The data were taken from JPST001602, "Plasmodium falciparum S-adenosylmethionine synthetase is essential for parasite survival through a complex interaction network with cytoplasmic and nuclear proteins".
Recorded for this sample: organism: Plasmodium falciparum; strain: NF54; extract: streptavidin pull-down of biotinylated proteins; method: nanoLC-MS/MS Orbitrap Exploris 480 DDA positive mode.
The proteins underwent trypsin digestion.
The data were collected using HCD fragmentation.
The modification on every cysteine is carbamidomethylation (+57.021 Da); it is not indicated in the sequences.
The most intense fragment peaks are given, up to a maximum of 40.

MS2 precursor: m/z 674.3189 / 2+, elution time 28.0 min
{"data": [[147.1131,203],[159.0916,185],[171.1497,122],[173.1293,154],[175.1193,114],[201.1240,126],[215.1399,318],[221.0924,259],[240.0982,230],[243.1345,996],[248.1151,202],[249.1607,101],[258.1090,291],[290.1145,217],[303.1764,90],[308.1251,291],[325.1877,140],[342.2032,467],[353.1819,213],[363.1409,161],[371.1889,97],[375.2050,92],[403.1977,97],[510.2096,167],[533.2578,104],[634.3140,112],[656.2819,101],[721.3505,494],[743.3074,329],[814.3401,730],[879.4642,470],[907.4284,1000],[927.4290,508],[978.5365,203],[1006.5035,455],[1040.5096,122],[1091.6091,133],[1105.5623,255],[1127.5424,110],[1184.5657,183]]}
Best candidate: YGSLLASCSFDK
Confidence in the match: near certain, 99%
Formula: C59H90N14O20S | Calculated monoisotopic mass: 1346.6177 Da | Error: +4.1 ppm | Share of listed intensity explained: 29% | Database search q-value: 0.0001 | Observed mass: 1346.623 Da | Order not shown by the fragments: S7-D11
Marked peaks:
147.1131	y1+
221.0924	b2+
290.1145	b3-H2O+
308.1251	b3+
403.1977	b4-H2O+
743.3074	y6+
814.3401	y7+
927.4290	y8+
1040.5096	y9+
1127.5424	y10+
1184.5657	y11+
Apparently also in the isolation window: LEVVWSTTEQR, 2+, precursor 674.35. Ions: y1+ 175.1193, b2+ 243.1345, y2+ 303.1764, b3+ 342.2032, y5+ 634.3140, y6+ 721.3505, y7+ 907.4284, y8+ 1006.5035, y9+ 1105.5623